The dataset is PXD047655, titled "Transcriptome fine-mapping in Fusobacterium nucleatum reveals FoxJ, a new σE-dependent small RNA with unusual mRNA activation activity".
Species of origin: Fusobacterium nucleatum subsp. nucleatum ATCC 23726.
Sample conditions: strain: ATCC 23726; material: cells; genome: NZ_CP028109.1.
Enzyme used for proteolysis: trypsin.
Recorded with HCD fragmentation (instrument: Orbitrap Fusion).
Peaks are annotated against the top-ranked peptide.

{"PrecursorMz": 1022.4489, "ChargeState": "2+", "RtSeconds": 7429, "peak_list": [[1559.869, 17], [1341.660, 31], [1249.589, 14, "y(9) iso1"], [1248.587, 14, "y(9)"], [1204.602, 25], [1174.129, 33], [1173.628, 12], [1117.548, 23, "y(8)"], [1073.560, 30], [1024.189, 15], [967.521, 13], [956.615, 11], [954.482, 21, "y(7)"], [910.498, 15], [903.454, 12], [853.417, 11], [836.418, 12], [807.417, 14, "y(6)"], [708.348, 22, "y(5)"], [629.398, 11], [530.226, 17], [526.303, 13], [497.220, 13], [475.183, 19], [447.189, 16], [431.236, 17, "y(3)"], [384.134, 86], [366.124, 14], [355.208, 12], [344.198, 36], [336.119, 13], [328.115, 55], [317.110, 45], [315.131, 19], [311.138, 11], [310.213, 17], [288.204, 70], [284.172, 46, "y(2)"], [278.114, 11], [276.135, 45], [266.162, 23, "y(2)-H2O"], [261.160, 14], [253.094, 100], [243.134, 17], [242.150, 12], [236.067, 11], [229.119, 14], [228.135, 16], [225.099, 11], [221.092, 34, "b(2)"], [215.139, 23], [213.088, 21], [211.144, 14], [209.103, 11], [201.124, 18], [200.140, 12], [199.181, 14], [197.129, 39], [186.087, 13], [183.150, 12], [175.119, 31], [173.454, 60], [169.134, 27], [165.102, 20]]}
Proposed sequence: YGTPDDFMYFVNYFHK
ID confidence: probable
Mods: none; Elemental formula: C99H126N20O26S; Mass error: -2.0 ppm; Share of listed intensity explained: 15%; Cleavages seen: 8 of 15; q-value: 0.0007; Protein: 1,4-alpha-glucan branching enzyme GlgB (glgB, Q8RF62); Protein positions: 210-225